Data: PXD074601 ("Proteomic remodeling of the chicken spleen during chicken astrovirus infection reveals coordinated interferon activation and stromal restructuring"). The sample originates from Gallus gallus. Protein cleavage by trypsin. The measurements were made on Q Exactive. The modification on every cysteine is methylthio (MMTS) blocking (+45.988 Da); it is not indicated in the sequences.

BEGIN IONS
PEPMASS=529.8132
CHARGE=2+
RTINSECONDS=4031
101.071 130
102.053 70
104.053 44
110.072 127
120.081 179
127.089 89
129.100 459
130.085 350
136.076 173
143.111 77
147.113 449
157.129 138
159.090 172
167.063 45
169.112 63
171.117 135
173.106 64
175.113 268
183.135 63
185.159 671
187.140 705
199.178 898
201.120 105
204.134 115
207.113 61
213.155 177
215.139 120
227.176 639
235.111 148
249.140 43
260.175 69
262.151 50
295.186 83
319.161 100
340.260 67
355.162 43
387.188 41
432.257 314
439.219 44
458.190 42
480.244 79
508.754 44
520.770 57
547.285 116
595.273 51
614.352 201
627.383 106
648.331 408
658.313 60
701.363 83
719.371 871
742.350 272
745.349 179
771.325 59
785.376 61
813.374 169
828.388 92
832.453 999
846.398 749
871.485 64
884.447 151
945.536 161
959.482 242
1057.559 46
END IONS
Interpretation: ILIATDVASR
How sure: about even
Lower-ranked matches: ILLATDVASR (less likely)
Observed mass: 1057.612 Da
Identified fragments (best match): 832.453 y8, 199.178 a2, 719.371 y7, 227.176 b2, 648.331 y6, 432.257 y4, 945.536 y9, 547.285 y5, 701.363 y7-H2O, 340.260 b3, 262.151 y2, 387.188 int ATDV